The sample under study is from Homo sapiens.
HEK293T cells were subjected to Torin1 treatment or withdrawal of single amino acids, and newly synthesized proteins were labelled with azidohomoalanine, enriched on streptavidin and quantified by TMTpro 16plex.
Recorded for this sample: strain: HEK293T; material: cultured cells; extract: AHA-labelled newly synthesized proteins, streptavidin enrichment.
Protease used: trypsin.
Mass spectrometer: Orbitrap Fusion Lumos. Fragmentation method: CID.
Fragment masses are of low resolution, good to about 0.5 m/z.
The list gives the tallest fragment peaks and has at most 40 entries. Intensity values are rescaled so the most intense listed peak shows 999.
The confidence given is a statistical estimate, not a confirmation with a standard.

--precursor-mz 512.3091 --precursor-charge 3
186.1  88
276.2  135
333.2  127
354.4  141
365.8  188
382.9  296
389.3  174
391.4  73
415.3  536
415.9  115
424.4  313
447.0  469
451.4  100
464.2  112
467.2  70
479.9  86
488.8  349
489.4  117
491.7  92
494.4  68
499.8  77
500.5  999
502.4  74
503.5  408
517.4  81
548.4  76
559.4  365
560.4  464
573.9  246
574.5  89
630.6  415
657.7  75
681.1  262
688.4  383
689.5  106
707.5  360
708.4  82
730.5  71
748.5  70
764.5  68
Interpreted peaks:
y2 276.2
y3 389.3
b6-H2O^2+ or b2-H2O 415.3
b6^2+ 424.4
b7-H2O^2+ 479.9
b7^2+ 488.8
y4 502.4
b8^2+ 517.4
y5 559.4
b9^2+ 573.9
b10^2+ 630.6
b11^2+ 681.1
y6 688.4
y6 13C 689.5
b5-H2O 730.5
b5 748.5
Call: [TMTpro]-GALTTVEGLITR
Confidence: confident
Modifications: a TMTpro tag on the N-terminus | Elemental formula: C61[13C]7H120N16[15N]2O21 | Error: +0.2 ppm | Backbone bonds with an ion: 7 of 11 | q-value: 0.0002 | Source protein: Zinc finger protein ZPR1 (ZPR1, O75312) | Position in protein: 141-152 | Organism: Homo sapiens